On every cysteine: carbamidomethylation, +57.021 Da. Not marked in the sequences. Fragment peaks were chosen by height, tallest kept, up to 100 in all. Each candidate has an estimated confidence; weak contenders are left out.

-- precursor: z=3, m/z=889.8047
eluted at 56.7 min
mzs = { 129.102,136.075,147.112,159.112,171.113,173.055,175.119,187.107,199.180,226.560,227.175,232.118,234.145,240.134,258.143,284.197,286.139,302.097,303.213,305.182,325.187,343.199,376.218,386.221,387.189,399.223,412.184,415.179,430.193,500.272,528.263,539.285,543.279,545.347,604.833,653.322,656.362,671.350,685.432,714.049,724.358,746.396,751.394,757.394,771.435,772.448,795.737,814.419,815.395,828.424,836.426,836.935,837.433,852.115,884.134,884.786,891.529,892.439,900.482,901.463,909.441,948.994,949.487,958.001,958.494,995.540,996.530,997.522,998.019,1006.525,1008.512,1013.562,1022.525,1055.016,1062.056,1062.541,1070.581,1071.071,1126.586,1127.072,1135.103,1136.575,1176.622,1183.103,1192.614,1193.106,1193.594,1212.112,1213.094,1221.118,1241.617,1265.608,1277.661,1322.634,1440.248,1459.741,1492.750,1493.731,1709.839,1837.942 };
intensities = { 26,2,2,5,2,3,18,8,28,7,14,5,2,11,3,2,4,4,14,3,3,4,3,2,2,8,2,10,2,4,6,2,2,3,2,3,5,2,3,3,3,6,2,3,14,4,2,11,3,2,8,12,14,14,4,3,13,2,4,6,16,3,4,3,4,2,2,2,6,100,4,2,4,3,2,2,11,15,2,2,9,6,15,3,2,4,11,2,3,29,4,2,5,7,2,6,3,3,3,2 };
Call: ILGDEKPIEGRPADYIEPELEKR (confidence 0.99)
Formula: C118H191N31O39
Calculated mass: 2666.3915 Da
Error: +0.3 ppm
From protein: Pyruvate/oxaloacetate carboxyltransferase (Ferpe_2028, H9UEY2)
Location: 389-411
Marked peaks: 136.075 is imm Y, 171.113 is int. LG, 173.055 is int. GD, 175.119 is y_1, 199.180 is a_2, 227.175 is b_2, 240.134 is int. EK-H2O, 258.143 is int. EK, 284.197 is b_3, 286.139 is int. LGD, 302.097 is int. GDE, 303.213 is y_2, 386.221 is y_6++, 399.223 is b_4, 415.179 is int. LGDE, 430.193 is int. GDEK, 500.272 is a_5, 528.263 is b_5, 604.833 is b_11++, 656.362 is b_6, 746.396 is b_14++, 771.435 is y_6, 814.419 is y_21+++, 828.424 is y_14-NH3++, 836.935 is y_14++, 837.433 is y_14++ isotope, 852.115 is y_22+++, 884.134 is p-NH3+++, 900.482 is y_7, 901.463 is y_15++, 948.994 is b_17++, 949.487 is y_16-NH3++, 958.001 is y_16++, 958.494 is y_16++ isotope, 995.540 is b_9, 996.530 is y_8-NH3, 997.522 is b_18++, 998.019 is y_17-NH3++, 1006.525 is y_17++, 1013.562 is y_8, 1070.581 is y_18++, 1126.586 is y_19-NH3++, 1135.103 is y_19++, 1176.622 is y_9, 1183.103 is b_21++, 1192.614 is y_20++, 1193.106 is y_20++ isotope, 1212.112 is y_21-H2O++, 1221.118 is y_21++, 1277.661 is y_22++, 1459.741 is y_12

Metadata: This one is from Fervidobacterium pennivorans DSM 9078. Sample details: strain: DSM 9078; genome: CP003260. Digested with trypsin. Tandem mass spectra were obtained on Orbitrap Exploris 480.